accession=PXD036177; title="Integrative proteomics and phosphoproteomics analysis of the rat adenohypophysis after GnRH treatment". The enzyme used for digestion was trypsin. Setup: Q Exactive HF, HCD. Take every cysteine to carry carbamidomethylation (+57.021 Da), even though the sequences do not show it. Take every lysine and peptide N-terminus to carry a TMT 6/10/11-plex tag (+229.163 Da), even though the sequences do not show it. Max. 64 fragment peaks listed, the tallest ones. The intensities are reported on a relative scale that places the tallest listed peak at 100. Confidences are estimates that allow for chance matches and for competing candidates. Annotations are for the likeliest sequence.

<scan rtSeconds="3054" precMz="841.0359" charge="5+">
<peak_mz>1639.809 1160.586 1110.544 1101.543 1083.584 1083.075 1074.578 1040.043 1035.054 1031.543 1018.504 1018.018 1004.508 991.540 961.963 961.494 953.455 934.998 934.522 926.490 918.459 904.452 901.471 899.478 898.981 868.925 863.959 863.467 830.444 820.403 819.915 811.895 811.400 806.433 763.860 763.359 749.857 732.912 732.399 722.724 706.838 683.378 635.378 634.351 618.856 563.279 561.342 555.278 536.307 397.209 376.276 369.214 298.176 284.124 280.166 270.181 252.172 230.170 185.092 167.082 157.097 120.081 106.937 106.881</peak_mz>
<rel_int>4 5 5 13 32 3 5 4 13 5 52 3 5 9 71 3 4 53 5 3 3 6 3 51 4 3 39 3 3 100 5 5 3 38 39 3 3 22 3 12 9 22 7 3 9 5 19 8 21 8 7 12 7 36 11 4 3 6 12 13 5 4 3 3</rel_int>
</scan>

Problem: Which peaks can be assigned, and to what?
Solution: y1 +K = 376.276, y2 +C = 536.307, y3 +V = 635.378, y5^2 +KE = 561.342, y6^2 +D = 618.856, y7^2 +E = 683.378, y8^2 +V = 732.912, y10^2 +DF = 863.959, y11^2 +A = 899.478, y12^2 +A = 934.998, y13^2 +I = 991.540, y14^2 +S = 1035.054, y15^2 +P = 1083.584, y15^3 = 722.724, b6 = 918.459, b7 +I = 1031.543, b8 +E = 1160.586, b10^2 +HD = 706.838, b11^2 +N = 763.860, b12 +I = 1639.809, b12^2 = 820.403, b13^2 +P = 868.925, b14^2 +A = 904.452, b15^2 +D = 961.963, b16^2 +L = 1018.504, b18^2 +PS = 1110.544, y12-17^2 = 926.490, y15-18^2 = 1074.578, b12-18^2 = 811.400, b12-17^2 = 811.895, b15-17^2 = 953.455, b18-18^2 = 1101.543, int(PS-28) = 157.097, int(PS-18) = 167.082, int(PS) = 185.092, int(LPS-18) = 280.166, int(PAD) = 284.124, int(LPS) = 298.176, int(PSIA) = 369.214, int(IPAD) = 397.209, int(PSIAAD) = 555.278, immonium F = 120.081, intact tag = 230.170

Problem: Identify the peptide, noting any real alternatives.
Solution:
1. SQCLAEIEHDNIPADLPSIAADFVEDKEVCK, 99%

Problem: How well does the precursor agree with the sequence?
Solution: The computed m/z is 841.0338; the error is therefore +2.5 ppm.

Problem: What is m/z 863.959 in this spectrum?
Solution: The signal at m/z 863.959 corresponds to y10^2, namely the last 10 residues (DFVEDKEVCK), charge 2+.

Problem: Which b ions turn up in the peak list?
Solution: b6, b7, b8, b10, b11, b12, b13, b14, b15, b16 and b18.